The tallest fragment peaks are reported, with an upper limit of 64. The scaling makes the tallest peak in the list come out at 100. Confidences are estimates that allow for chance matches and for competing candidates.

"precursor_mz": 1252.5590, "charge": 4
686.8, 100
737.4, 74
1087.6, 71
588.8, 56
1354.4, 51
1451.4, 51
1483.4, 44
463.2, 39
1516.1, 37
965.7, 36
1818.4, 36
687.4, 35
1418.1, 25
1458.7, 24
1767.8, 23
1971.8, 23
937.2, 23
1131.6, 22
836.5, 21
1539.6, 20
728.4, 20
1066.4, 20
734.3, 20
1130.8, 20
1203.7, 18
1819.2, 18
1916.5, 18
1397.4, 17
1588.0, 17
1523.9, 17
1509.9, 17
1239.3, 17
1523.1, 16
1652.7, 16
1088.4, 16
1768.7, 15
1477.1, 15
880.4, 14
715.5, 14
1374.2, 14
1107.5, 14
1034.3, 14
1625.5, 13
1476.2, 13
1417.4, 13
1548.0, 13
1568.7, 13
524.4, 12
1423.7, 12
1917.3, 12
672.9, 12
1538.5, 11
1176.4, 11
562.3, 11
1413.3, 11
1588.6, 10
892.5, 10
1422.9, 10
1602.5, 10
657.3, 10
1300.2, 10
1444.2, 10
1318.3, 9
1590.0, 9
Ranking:
  [TMT6plex]-ESDK[TMT6plex]EEPVTPTSGGGPM[Oxidation]SPQDDEAEEES[Phospho]DNELSSGTGDVSK[TMT6plex] (55%)
  [TMT6plex]-ESDK[TMT6plex]EEPVTPTSGGGPM[Oxidation]SPQDDEAEEESDNELSS[Phospho]GTGDVSK[TMT6plex] (15%)
  [TMT6plex]-ESDK[TMT6plex]EEPVTPTSGGGPM[Oxidation]SPQDDEAEEESDNELS[Phospho]SGTGDVSK[TMT6plex] (15%)
  [TMT6plex]-ESDK[TMT6plex]EEPVTPTSGGGPM[Oxidation]S[Phospho]PQDDEAEEESDNELSSGTGDVSK[TMT6plex] (5%)
Localization is not certain.
Protein match: Rab GTPase-activating protein 1-like (RABGAP1L, Q5R372) | Position in protein: 463-503 | Measured neutral mass: 5006.207 Da
Peaks accounted for (top candidate): 463.2 is y2+, 562.3 is y3+, 734.3 is y5+, 892.5 is y7+, 1066.4 is y9+, 1203.7 is y20++, 1374.2 is y23++, 1417.4 is y24++, 1539.6 is y26++, 1625.5 is y29++, 1767.8 is y32++, 1818.4 is y33++, 1916.5 is y35++, 1483.4 is y38+++, 524.4 is b5++, 1176.4 is b6+, 588.8 is b6++, 686.8 is b8++, 737.4 is b9++, 836.5 is b11++, 937.2 is b14++, 965.7 is b15++, 1087.6 is b17++, 1130.8 is b18++, 1458.7 is b24++, 1523.1 is b25++, 1652.7 is b27++, 1422.9 is b23++ or y12+, 1971.8 is b32++ or y36-H2O++

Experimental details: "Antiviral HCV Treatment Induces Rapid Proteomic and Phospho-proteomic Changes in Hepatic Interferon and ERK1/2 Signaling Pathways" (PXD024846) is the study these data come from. The sample was obtained from Homo sapiens. Mass spectrometer: Orbitrap Fusion. Fragments were measured at unit resolution, so match them within 0.5 m/z.